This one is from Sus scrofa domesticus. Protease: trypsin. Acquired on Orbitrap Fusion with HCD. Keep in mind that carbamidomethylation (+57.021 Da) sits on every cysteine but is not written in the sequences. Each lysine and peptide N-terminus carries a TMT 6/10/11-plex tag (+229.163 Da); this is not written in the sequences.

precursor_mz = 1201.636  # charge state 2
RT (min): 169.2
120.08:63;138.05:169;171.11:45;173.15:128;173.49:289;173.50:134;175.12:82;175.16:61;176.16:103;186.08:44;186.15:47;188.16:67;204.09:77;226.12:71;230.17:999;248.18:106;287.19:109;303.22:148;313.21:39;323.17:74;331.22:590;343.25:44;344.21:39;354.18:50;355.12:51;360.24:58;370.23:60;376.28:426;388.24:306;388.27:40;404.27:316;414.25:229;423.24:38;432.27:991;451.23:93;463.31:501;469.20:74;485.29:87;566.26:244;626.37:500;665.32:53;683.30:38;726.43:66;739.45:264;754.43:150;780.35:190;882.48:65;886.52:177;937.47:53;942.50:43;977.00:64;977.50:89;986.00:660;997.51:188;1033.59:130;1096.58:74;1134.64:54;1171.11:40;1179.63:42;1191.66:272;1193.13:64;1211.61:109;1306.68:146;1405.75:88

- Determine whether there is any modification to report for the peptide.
  No reportable modification.

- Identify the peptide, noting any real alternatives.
  * TTPPQQDVDGTFFLYSK (prob. 0.99)

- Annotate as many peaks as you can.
  y1 376.28, y2 463.31, y4 739.45, y5 886.52, y6 1033.59, y7 1134.64, y8 1191.66, y9 1306.68, y10 1405.75, y14^2+ 937.47, y15^2+ 986.00, b1 331.22, b2 432.27, b4 626.37, b5 754.43, b6 882.48, b7 997.51, b8 1096.58, b9 1211.61, y15-H2O^2+ 977.00, y15-NH3^2+ 977.50, b2-H2O 414.25, a1 303.22, a2 404.27, a5 726.43, precursor-NH3^2+ 1193.13, internal-PQ 226.12, internal-PPQ 323.17, internal-PQQ 354.18, internal-PPQQ 451.23, internal-PQQD 469.20, internal-PPQQD 566.26, internal-PPQQDV 665.32, internal-PQQDVD 683.30, Imm-F 120.08, intact tag 230.17

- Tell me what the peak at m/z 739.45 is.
  What appears at m/z 739.45 is y4, namely the last 4 residues (LYSK), charge 1+.